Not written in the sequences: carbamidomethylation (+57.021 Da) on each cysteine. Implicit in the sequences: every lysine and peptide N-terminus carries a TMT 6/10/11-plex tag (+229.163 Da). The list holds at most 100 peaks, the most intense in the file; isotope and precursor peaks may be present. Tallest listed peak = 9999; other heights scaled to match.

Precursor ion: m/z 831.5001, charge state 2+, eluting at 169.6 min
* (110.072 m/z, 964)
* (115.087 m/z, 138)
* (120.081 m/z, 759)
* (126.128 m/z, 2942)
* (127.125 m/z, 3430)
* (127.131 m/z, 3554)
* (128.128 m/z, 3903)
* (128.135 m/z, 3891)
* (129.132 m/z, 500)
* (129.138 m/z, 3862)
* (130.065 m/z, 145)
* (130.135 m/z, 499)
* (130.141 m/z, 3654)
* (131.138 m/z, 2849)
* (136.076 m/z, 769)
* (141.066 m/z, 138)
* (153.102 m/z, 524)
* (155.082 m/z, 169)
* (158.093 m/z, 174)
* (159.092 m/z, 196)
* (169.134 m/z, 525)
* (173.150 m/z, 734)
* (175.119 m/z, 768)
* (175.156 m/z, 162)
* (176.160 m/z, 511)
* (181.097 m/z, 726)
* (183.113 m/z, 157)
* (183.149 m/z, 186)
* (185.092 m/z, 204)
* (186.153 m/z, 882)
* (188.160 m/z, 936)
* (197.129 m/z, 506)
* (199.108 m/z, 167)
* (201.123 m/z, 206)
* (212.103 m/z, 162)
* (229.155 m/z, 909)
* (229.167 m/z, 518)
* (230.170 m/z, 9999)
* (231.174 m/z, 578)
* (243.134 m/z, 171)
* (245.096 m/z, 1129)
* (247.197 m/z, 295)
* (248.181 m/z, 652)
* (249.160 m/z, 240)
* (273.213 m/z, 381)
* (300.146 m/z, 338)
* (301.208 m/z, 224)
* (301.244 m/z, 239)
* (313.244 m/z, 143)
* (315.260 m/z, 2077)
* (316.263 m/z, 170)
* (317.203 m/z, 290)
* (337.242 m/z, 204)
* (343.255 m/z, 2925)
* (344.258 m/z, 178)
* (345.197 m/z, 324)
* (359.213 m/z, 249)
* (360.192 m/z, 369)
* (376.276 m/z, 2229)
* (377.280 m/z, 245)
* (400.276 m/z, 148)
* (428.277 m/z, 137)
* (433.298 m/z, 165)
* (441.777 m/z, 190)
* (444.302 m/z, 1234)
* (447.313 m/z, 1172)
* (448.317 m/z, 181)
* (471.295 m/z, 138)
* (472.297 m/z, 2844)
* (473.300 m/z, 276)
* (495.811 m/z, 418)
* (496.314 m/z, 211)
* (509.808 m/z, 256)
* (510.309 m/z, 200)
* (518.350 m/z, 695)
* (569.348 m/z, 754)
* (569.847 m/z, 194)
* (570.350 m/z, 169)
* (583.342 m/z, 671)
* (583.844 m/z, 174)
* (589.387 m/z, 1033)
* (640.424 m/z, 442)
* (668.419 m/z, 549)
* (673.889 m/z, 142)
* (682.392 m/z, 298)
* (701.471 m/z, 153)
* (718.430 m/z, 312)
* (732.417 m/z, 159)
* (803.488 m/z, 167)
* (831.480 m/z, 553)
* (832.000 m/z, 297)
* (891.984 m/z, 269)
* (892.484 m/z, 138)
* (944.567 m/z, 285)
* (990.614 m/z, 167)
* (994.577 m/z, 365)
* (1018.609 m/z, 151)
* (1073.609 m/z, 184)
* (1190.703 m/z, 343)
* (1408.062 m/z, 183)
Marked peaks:
| m/z | ion |
|---|---|
| 376.28 | y1 |
| 447.31 | y2 |
| 518.35 | y3 |
| 589.39 | y4 |
| 718.43 | y5 |
| 994.58 | y7 |
| 1190.70 | y9 |
| 343.26 | b1 |
| 472.30 | b2 |
| 569.35 | b3 |
| 668.42 | b4 |
| 944.57 | b6 |
| 1073.61 | b7 |
| 315.26 | a1 |
| 444.30 | a2 |
| 640.42 | a4 |
| 360.19 | internal PVY |
| 136.08 | Y immonium |
| 230.17 | whole tag |
| 126.13 | reporter |
| 127.13 | reporter |
| 127.13 | reporter |
| 128.13 | reporter |
| 128.14 | reporter |
| 129.13 | reporter |
| 129.14 | reporter |
| 130.14 | reporter |
| 130.14 | reporter |
| 131.14 | reporter |
| 231.17 | whole tag M+1 |
| 316.26 | a1 M+1 |
| 344.26 | b1 M+1 |
| 377.28 | y1 M+1 |
| 448.32 | y2 M+1 |
| 473.30 | b2 M+1 |
| 570.35 | b3 M+1 |
First choice: LEPVYLEAAAK (99%)
Mods: only the fixed ones | Molecular formula: C72[13C]8H130N14[15N]2O21 | Error: +3.1 ppm | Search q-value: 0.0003 | Observed mass: 1660.986 Da | Residues whose order the peaks leave open: Y5-L6

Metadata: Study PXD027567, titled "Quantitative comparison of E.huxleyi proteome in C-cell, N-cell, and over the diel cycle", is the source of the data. Biological source: Emiliania huxleyi. The sample was digested using trypsin. Peptides were fragmented with HCD and the spectra were recorded on Q Exactive HF.